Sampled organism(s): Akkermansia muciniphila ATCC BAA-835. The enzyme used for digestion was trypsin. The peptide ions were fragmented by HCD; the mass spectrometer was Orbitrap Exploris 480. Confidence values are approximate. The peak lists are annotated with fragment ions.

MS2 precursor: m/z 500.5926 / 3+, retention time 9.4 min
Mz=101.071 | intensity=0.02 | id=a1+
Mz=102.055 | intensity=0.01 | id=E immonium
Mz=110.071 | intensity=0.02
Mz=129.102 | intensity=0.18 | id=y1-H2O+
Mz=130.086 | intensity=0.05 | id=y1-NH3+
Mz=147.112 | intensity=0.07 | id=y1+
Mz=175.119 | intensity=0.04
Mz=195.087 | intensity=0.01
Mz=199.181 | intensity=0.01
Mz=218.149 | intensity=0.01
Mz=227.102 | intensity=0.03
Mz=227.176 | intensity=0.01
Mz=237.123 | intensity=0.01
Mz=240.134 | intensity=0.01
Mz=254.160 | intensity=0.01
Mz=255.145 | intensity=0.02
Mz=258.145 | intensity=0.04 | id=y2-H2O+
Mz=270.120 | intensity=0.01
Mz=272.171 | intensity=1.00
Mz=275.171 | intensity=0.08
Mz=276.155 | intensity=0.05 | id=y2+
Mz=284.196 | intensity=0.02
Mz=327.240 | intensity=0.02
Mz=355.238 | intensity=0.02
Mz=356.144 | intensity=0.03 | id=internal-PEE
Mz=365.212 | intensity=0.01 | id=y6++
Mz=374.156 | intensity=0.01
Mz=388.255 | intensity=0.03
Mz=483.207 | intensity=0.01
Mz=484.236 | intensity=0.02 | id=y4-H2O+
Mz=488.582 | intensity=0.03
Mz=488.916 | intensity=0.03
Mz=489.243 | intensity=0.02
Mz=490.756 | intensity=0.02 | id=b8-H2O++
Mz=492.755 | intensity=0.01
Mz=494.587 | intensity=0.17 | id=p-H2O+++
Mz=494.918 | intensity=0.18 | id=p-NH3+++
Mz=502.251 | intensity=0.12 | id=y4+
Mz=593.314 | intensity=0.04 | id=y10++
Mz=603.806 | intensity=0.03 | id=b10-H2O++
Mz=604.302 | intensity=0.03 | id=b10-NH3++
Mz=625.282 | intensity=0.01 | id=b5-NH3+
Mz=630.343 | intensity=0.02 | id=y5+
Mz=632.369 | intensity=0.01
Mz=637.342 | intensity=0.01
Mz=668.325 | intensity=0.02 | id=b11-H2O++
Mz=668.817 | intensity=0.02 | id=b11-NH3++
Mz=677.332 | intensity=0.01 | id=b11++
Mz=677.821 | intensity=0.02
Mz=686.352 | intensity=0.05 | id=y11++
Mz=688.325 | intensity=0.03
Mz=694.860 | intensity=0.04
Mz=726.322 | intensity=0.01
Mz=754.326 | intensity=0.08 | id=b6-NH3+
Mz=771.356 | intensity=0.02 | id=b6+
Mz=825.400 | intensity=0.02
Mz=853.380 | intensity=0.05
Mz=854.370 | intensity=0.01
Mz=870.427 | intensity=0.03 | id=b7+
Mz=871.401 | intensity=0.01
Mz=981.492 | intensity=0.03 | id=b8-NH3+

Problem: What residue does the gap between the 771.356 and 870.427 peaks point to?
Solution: It works out to 99.071, which fits valine (V) (residue mass 99.068).

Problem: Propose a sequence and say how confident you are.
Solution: {"QWNRGEVKPEEK": 0.99}

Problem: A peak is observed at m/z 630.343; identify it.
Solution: Peak at m/z 630.343, assigned y5+: the last 5 residues (KPEEK), charge 1+.

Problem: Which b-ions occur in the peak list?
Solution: b6, b7 and b11.